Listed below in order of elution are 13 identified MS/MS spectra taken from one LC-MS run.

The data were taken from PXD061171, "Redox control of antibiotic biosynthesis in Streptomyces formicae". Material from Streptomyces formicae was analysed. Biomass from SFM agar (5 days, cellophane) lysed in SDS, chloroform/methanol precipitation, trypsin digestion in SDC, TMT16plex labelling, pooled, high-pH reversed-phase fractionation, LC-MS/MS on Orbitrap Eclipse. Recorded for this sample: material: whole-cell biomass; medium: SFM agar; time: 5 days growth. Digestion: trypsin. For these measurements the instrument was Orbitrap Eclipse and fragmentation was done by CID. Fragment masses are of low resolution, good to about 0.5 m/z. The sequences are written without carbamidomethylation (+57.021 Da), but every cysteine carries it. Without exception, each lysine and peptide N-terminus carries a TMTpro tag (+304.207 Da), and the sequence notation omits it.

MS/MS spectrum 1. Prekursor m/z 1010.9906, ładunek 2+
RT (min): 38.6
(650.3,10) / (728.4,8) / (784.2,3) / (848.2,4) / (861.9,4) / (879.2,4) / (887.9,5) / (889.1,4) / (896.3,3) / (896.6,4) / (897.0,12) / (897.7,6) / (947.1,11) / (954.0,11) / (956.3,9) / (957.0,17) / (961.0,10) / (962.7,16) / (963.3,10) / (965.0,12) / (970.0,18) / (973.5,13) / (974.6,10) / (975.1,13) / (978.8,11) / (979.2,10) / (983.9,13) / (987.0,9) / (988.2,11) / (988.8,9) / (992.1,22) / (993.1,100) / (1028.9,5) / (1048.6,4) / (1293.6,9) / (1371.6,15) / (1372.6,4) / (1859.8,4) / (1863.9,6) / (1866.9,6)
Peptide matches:
#1 SSGNPTAESSAPTPEER [very likely]
Mods: only the fixed ones | Monoisotopic mass: 2019.9670 Da | Protein's organism: Streptomyces formicae
Peak identities: 728.4 = y6, 973.5 = y9, 1371.6 = y13, 650.3 = b4, 1048.6 = b8, 1293.6 = b11, 956.3 = y9-NH3, 974.6 = y9 iso1

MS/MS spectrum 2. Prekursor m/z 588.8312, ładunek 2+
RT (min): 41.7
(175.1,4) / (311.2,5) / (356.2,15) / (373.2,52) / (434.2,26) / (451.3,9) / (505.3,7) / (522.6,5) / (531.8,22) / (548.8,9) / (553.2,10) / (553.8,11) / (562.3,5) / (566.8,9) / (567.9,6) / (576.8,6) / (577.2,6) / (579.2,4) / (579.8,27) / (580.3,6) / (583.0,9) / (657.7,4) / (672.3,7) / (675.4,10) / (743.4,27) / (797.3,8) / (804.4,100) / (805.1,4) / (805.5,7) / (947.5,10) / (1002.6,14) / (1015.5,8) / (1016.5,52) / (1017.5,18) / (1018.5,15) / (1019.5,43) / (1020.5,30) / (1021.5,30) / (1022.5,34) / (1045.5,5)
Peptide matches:
#1 EAGLEPTR [near certain]
Mods: only the fixed ones | Monoisotopic mass: 1175.6471 Da | Protein's organism: Streptomyces formicae
Peak identities: 175.1 = y1, 373.2 = y3, 672.3 = y6, 743.4 = y7, 434.2 = b1, 505.3 = b2, 562.3 = b3, 675.4 = b4, 804.4 = b5, 1002.6 = b7, 356.2 = y3-NH3, 579.8 = parent-H2O 2+

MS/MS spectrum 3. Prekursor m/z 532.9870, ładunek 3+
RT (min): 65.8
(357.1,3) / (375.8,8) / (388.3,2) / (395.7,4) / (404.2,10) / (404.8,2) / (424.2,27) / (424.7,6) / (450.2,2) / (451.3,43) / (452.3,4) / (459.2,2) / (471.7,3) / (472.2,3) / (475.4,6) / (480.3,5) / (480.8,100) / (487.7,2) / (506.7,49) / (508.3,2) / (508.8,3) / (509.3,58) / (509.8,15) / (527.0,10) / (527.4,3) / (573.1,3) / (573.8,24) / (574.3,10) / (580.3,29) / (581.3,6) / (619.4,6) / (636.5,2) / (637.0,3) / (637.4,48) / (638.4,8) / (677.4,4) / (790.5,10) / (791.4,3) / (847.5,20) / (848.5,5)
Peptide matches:
#1 TAEALGLGEK [near certain]
Mods: only the fixed ones | Monoisotopic mass: 1595.9380 Da
Peak identities: 451.3 = y1, 580.3 = y2, 637.4 = y3, 375.8 = y4 2+, 404.2 = y5 2+, 677.4 = b4, 790.5 = b5, 847.5 = b6, 424.2 = b6 2+, 480.8 = b7 2+, 509.3 = b8 2+, 573.8 = b9 2+, 619.4 = y3-H2O, 527.0 = parent-H2O 3+, 452.3 = y1 iso1, 581.3 = y2 iso1, 638.4 = y3 iso1, 791.4 = b5 iso1, 848.5 = b6 iso1

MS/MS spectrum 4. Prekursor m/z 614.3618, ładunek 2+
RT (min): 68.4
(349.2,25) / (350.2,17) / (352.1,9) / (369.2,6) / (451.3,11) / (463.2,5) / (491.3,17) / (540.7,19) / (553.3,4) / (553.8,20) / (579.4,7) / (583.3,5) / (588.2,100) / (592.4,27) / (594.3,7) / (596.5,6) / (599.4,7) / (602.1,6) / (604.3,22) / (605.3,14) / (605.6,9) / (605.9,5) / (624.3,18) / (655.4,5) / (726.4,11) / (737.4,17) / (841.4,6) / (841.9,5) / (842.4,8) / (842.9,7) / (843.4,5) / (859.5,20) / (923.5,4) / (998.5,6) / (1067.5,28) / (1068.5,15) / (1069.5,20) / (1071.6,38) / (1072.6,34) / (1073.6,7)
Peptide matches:
#1 WLPGTPPR [very likely]
Mods: only the fixed ones | Monoisotopic mass: 1226.7096 Da | Protein's organism: Streptomyces formicae
Peak identities: 369.2 = y3, 624.3 = y6, 737.4 = y7, 491.3 = b1, 604.3 = b2, 859.5 = b5, 352.1 = y3-NH3, 841.4 = b5-H2O, 842.4 = b5-NH3, 463.2 = a1

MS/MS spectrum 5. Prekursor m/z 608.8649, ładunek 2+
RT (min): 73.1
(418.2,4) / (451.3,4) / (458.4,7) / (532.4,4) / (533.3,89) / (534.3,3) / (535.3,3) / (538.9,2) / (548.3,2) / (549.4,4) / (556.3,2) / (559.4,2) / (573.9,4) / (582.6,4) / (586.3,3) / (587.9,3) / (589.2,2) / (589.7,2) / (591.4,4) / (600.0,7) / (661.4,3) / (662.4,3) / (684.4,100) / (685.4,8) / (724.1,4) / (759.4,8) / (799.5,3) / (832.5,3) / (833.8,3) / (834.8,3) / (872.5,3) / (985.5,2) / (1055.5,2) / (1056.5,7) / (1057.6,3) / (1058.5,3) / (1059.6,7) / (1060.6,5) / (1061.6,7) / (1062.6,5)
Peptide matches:
#1 LDPELLGR [near certain]
Mods: only the fixed ones | Monoisotopic mass: 1215.7148 Da | Protein's organism: Streptomyces formicae
Peak identities: 458.4 = y4, 684.4 = y6, 799.5 = y7, 418.2 = b1, 533.3 = b2, 759.4 = b4, 872.5 = b5, 985.5 = b6, 534.3 = b2 iso1, 685.4 = y6 iso1

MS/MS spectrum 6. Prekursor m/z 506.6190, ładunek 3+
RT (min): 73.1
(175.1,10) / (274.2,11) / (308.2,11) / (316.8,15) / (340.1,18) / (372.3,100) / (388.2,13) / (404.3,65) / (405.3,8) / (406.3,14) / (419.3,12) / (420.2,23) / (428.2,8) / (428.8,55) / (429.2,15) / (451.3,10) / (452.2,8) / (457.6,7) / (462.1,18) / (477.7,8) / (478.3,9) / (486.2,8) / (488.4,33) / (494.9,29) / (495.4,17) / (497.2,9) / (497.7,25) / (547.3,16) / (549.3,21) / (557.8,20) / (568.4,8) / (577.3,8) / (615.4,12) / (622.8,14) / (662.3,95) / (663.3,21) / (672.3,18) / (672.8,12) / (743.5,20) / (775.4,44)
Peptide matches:
#1 VPNQLDCLVR [near certain]
Mods: only the fixed ones | Monoisotopic mass: 1516.8356 Da | Protein's organism: Streptomyces formicae
Peak identities: 175.1 = y1, 274.2 = y2, 547.3 = y4, 662.3 = y5, 775.4 = y6, 388.2 = y6 2+, 404.3 = b1, 615.4 = b3, 743.5 = b4, 372.3 = b4 2+, 428.8 = b5 2+, 486.2 = b6 2+, 622.8 = b8 2+, 672.3 = b9 2+, 405.3 = b1 iso1, 663.3 = y5 iso1

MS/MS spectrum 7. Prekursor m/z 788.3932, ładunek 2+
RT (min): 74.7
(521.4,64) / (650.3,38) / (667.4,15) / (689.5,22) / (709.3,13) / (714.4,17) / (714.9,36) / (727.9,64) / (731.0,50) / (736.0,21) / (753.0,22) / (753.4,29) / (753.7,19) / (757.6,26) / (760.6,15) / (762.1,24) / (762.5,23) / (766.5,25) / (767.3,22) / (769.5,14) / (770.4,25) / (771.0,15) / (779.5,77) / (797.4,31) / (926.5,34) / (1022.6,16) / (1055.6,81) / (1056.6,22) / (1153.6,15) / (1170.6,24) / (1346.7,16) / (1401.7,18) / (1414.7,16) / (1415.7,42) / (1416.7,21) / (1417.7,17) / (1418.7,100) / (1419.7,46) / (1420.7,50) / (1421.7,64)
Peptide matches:
#1 TDEFPQMTFR [near certain]
Mods: only the fixed ones | Monoisotopic mass: 1574.7724 Da | Protein's organism: Streptomyces formicae
Peak identities: 926.5 = y7, 1055.6 = y8, 1170.6 = y9, 521.4 = b2, 650.3 = b3, 797.4 = b4, 1022.6 = b6, 1153.6 = b7, 1401.7 = b9, 762.5 = y6-NH3, 769.5 = a4, 1056.6 = y8 iso1

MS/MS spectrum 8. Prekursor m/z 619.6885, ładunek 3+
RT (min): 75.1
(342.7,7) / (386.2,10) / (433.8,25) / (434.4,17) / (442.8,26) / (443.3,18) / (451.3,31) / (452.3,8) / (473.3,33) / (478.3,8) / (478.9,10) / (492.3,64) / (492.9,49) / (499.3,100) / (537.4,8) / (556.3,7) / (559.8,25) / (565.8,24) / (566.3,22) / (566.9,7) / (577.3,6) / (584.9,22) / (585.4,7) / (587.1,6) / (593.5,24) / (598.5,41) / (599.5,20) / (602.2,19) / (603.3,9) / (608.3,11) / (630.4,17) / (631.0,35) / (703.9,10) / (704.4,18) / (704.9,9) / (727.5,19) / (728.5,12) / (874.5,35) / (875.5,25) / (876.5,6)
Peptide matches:
#1 NHQSLVFEFK [near certain]
Mods: only the fixed ones | Monoisotopic mass: 1856.0442 Da | Protein's organism: Streptomyces formicae
Peak identities: 451.3 = y1, 598.5 = y2, 727.5 = y3, 874.5 = y4, 556.3 = b2, 342.7 = b3 2+, 386.2 = b4 2+, 442.8 = b5 2+, 492.3 = b6 2+, 565.8 = b7 2+, 630.4 = b8 2+, 703.9 = b9 2+, 478.3 = y5-H2O 2+, 433.8 = b5-H2O 2+, 452.3 = y1 iso1, 599.5 = y2 iso1, 875.5 = y4 iso1

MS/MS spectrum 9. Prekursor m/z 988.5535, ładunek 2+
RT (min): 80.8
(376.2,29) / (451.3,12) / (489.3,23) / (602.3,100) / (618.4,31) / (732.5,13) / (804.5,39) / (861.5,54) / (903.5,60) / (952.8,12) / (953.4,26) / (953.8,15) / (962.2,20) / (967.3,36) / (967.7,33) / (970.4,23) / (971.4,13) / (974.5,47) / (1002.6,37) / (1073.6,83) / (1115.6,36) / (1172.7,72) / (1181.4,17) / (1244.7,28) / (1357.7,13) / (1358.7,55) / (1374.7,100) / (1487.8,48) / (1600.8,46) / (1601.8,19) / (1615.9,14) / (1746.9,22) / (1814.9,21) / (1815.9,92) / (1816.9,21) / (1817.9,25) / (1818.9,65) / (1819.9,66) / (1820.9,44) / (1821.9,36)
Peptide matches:
#1 ALENELVVSDLQVSR [near certain]
Mods: only the fixed ones | Monoisotopic mass: 1975.0911 Da
Peak identities: 602.3 = y5, 804.5 = y7, 903.5 = y8, 1002.6 = y9, 1115.6 = y10, 1244.7 = y11, 1358.7 = y12, 1600.8 = y14, 376.2 = b1, 618.4 = b3, 732.5 = b4, 861.5 = b5, 974.5 = b6, 1073.6 = b7, 1172.7 = b8, 1374.7 = b10, 1615.9 = b12, 1357.7 = b10-NH3, 489.3 = y4 or b2, 1487.8 = y13 or b11, 1601.8 = y14 iso1

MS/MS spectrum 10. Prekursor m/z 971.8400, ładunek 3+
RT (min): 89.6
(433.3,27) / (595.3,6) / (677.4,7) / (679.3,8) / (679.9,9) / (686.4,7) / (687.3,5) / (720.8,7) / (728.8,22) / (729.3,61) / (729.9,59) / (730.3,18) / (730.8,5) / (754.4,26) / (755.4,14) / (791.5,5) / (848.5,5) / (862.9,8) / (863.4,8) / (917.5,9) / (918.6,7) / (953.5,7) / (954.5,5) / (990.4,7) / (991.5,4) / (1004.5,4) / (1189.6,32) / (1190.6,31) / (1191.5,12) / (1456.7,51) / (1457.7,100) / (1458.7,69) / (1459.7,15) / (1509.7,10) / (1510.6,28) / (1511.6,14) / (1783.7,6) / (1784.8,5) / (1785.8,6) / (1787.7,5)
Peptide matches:
#1 QPFGGGPDEPAVPGLDASYPAGLALGR [very likely]
Mods: only the fixed ones | Monoisotopic mass: 2912.4993 Da | Protein's organism: Streptomyces formicae
Peak identities: 754.4 = y8, 917.5 = y9, 1004.5 = y10, 1190.6 = y12, 1457.7 = y15, 729.3 = y15 2+, 863.4 = y18 2+, 433.3 = b1, 677.4 = b3, 791.5 = b5, 848.5 = b6, 1189.6 = b9, 679.3 = b11 2+, 1456.7 = b12, 728.8 = b12 2+, 755.4 = y8 iso1, 1191.5 = y12 iso1, 1458.7 = y15 iso1

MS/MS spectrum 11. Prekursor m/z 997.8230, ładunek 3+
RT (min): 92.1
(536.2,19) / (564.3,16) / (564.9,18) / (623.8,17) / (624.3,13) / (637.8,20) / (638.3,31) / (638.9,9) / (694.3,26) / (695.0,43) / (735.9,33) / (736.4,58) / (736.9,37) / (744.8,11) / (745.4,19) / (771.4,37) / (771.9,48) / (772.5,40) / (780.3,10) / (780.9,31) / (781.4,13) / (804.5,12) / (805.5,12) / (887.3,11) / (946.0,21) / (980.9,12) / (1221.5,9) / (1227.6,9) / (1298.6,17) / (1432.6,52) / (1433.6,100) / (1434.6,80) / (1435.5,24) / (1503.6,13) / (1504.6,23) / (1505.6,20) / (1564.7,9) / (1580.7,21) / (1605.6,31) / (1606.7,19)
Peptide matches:
#1 SIGLEHEGFLTAPDTWYTEAMYR [very likely]
Mods: only the fixed ones | Monoisotopic mass: 2990.4445 Da | Protein's organism: Streptomyces formicae
Peak identities: 1432.6 = y11, 1503.6 = y12, 804.5 = b5, 536.2 = b7 2+, 564.3 = b8 2+, 638.3 = b9 2+, 694.3 = b10 2+, 745.4 = b11 2+, 780.3 = b12 2+, 735.9 = b11-H2O 2+, 771.4 = b12-H2O 2+

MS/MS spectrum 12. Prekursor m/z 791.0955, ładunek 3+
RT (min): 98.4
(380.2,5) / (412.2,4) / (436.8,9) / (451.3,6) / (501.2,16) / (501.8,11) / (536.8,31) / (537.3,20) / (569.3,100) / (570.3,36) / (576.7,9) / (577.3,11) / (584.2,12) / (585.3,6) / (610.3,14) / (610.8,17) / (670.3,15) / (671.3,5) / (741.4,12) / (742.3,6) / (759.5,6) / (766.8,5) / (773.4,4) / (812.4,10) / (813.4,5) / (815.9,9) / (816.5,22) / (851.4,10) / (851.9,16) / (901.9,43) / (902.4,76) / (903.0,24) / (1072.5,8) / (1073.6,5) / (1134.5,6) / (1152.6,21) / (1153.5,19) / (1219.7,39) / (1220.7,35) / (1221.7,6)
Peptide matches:
#1 AAVAAALEAFPGWAATPPAER [very likely]
Mods: only the fixed ones | Monoisotopic mass: 2370.2657 Da | Protein's organism: Streptomyces formicae
Peak identities: 569.3 = y5, 670.3 = y6, 741.4 = y7, 812.4 = y8, 1152.6 = y11, 576.7 = y11 2+, 759.5 = b6, 380.2 = b6 2+, 436.8 = b7 2+, 1072.5 = b9, 536.8 = b9 2+, 1219.7 = b10, 610.8 = b10 2+, 815.9 = b14 2+, 851.9 = b15 2+, 902.4 = b16 2+, 1134.5 = y11-H2O, 570.3 = y5 iso1, 671.3 = y6 iso1, 742.3 = y7 iso1, 813.4 = y8 iso1, 1073.6 = b9 iso1, 1153.5 = y11 iso1, 1220.7 = b10 iso1

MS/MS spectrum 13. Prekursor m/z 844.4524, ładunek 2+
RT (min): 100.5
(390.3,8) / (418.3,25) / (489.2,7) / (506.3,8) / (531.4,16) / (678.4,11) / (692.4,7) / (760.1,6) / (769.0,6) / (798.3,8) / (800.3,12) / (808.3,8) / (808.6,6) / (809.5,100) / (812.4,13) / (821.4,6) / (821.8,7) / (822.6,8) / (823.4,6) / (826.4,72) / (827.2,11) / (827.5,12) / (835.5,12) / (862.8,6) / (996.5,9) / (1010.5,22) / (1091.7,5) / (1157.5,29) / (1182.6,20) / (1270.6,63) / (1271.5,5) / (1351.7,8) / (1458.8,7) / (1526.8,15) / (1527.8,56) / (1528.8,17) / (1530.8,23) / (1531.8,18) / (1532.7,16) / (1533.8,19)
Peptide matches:
#1 ILFGTCWPSFR [near certain]
Mods: only the fixed ones | Monoisotopic mass: 1686.8877 Da | Protein's organism: Streptomyces formicae
Peak identities: 506.3 = y4, 692.4 = y5, 1010.5 = y8, 1157.5 = y9, 1270.6 = y10, 418.3 = b1, 531.4 = b2, 678.4 = b3, 996.5 = b6, 1182.6 = b7, 489.2 = y4-NH3, 390.3 = a1, 808.6 = a5, 835.5 = parent-H2O 2+, 1271.5 = y10 iso1